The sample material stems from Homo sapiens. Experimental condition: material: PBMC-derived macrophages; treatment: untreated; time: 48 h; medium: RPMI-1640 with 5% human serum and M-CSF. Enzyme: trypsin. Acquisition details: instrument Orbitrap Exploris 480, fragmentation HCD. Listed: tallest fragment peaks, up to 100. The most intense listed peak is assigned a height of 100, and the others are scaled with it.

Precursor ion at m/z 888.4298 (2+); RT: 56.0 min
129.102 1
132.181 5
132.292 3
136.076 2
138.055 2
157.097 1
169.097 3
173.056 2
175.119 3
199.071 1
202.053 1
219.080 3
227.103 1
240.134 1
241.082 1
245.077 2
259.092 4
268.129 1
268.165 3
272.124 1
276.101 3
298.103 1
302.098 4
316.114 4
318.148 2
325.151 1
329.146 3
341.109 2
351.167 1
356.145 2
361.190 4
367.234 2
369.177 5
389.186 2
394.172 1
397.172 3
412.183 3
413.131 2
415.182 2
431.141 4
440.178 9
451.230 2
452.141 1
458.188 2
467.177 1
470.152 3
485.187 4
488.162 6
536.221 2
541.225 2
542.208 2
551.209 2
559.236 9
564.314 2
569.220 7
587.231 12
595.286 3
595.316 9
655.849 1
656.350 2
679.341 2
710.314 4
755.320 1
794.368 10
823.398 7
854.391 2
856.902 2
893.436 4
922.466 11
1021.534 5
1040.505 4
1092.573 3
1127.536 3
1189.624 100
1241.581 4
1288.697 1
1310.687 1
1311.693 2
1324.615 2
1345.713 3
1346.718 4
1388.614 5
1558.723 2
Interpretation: GDEEGVPAVVIDM[+31.9898]SGLR, 0.85
Mods: dioxidation on M13 | Elemental formula: C73H122N20O29S | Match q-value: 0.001 | Precursor neutral mass: 1774.845 Da | Residues the ladder does not order: G1-D2, M13-L16
Peak identities: int. GV-CO at 129.102, int. GV at 157.097, int. PA at 169.097, b2 at 173.056, y1 at 175.119, int. EE-H2O at 241.082, int. DE at 245.077, int. EE at 259.092, int. VPA at 268.165, int. EEG-H2O at 298.103, b3 at 302.098, int. EEG at 316.114, int. VPAV at 367.234, b4-H2O at 413.131, int. EEGV at 415.182, b4 at 431.141, b5-H2O at 470.152, b5 at 488.162, a6 at 559.236, b6-H2O at 569.220, b6 at 587.231, y5 at 595.286, y11++ at 595.316, y6 at 710.314, b8 at 755.320, y7 at 823.398, b9 at 854.391, y8 at 922.466, y9 at 1021.534, y10 at 1092.573, y11 at 1189.624, y12 at 1288.697, y13 at 1345.713, y13 M+1 at 1346.718